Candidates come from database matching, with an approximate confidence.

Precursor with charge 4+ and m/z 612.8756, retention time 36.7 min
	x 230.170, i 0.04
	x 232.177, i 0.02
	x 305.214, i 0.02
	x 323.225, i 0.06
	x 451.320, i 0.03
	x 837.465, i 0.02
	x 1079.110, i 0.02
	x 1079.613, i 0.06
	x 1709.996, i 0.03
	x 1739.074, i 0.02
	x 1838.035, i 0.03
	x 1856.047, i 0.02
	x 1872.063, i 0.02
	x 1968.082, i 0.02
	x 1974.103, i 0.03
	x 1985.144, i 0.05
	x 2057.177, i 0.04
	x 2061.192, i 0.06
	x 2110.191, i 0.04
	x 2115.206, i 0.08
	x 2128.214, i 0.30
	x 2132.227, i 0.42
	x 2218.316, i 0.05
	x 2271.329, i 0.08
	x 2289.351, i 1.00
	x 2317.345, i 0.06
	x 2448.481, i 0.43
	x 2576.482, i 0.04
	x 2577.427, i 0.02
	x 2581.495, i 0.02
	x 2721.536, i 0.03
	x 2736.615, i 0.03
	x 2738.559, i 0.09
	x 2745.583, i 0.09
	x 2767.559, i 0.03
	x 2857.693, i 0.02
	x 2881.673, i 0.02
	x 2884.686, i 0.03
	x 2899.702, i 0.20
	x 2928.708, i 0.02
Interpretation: [+304.2071]-LK[+304.2071]EAEK[+304.2071]QEEK[+304.2071] (confidence 0.60)
Fragment assignments:
	x 230.170, i 0.04, label unassigned
	x 232.177, i 0.02, label unassigned
	x 305.214, i 0.02, label whole tag
	x 323.225, i 0.06, label unassigned
	x 451.320, i 0.03, label y1
	x 837.465, i 0.02, label y4
	x 1079.110, i 0.02, label unassigned
	x 1079.613, i 0.06, label unassigned
	x 1709.996, i 0.03, label unassigned
	x 1739.074, i 0.02, label unassigned
	x 1838.035, i 0.03, label unassigned
	x 1856.047, i 0.02, label unassigned
	x 1872.063, i 0.02, label unassigned
	x 1968.082, i 0.02, label unassigned
	x 1974.103, i 0.03, label unassigned
	x 1985.144, i 0.05, label unassigned
	x 2057.177, i 0.04, label unassigned
	x 2061.192, i 0.06, label unassigned
	x 2110.191, i 0.04, label unassigned
	x 2115.206, i 0.08, label unassigned
	x 2128.214, i 0.30, label unassigned
	x 2132.227, i 0.42, label unassigned
	x 2218.316, i 0.05, label unassigned
	x 2271.329, i 0.08, label unassigned
	x 2289.351, i 1.00, label unassigned
	x 2317.345, i 0.06, label unassigned
	x 2448.481, i 0.43, label precursor
	x 2576.482, i 0.04, label unassigned
	x 2577.427, i 0.02, label unassigned
	x 2581.495, i 0.02, label unassigned
	x 2721.536, i 0.03, label unassigned
	x 2736.615, i 0.03, label unassigned
	x 2738.559, i 0.09, label unassigned
	x 2745.583, i 0.09, label unassigned
	x 2767.559, i 0.03, label unassigned
	x 2857.693, i 0.02, label unassigned
	x 2881.673, i 0.02, label unassigned
	x 2884.686, i 0.03, label unassigned
	x 2899.702, i 0.20, label unassigned
	x 2928.708, i 0.02, label unassigned

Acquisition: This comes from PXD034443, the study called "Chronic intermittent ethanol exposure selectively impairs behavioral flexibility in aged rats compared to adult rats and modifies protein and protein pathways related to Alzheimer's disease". The sample derives from Rattus norvegicus. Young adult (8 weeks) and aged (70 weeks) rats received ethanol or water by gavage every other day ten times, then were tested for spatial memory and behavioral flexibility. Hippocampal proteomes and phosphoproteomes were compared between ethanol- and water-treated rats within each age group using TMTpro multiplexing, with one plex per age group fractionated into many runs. The sample: material: hippocampus; time: aged (70 weeks old at start); tmt mix: ethanol gavage and water gavage rats; fraction: 7. The digest was prepared with trypsin. Instrument of acquisition: Q Exactive HF.